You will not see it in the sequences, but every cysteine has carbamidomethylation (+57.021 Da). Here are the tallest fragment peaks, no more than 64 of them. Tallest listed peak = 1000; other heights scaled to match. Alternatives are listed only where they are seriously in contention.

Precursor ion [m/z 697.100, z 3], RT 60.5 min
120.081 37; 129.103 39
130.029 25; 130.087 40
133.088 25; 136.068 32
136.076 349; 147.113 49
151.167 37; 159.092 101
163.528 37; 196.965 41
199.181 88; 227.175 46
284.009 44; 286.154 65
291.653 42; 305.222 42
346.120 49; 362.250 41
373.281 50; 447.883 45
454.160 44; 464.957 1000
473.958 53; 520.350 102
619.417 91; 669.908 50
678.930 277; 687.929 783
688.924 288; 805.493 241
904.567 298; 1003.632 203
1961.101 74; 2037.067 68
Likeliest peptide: LLQASILAYLVVWVFLIK, 0.90
Calculated mass: 2088.2751 Da
Intensity explained: 35%
Backbone bonds with an ion: 8 of 17
Protein match: P2X purinoceptor 5 (P2RX5, Q93086)
Taxon: Homo sapiens
Observed mass: 2088.278 Da
Fragment annotation:
120.081: immonium F
129.103: y(1)-H2O
130.087: y(1)-NH3
136.076: immonium Y
147.113: y(1)
159.092: immonium W
199.181: a(2)
227.175: b(2)
373.281: y(3)
520.350: y(4)
619.417: y(5)
805.493: y(6)
904.567: y(7)
1003.632: y(8)

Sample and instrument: The sample was taken from Homo sapiens. Digestion protease: trypsin. Method used for fragmentation: HCD.